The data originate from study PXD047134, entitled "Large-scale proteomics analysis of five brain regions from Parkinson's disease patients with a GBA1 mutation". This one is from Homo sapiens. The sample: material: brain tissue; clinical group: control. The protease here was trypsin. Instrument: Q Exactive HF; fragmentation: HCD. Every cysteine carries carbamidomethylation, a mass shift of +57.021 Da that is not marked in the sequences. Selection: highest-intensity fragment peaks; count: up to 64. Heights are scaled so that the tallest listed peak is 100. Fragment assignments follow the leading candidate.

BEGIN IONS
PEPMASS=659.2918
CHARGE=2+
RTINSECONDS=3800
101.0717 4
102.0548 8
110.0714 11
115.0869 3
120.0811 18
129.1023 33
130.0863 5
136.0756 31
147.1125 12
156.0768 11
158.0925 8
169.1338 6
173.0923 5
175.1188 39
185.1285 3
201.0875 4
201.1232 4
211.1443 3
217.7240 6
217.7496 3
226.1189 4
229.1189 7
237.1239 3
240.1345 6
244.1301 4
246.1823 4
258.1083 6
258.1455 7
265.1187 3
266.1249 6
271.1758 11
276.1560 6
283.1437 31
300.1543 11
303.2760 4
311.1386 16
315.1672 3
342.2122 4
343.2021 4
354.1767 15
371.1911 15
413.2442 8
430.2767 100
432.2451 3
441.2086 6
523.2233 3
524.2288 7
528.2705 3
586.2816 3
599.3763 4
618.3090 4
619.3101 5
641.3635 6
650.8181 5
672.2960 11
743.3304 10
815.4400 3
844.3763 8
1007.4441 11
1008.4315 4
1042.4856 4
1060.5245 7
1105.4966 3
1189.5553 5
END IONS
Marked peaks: immonium H = 110.0714 | immonium F = 120.0811 | immonium Y = 136.0756 | y_1 = 156.0768 | a_2 = 283.1437 | b_2 = 311.1386 | y_3 = 354.1767 | y_4 = 441.2086 | y_7 = 672.2960 | y_8 = 743.3304 | y_9 = 844.3763 | y_10 = 1007.4441
Candidate: FYYTAGSSSPTH - 0.99
Formula: C60H80N14O20
Error: +1.3 ppm
Intensity explained: 29%
Backbone bonds with an ion: 7 of 11
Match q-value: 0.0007
Source protein: Claudin-11 (CLDN11, O75508)
Protein positions: 190-201
Measured neutral mass: 1316.569 Da
Specificity: one end was not made by the enzyme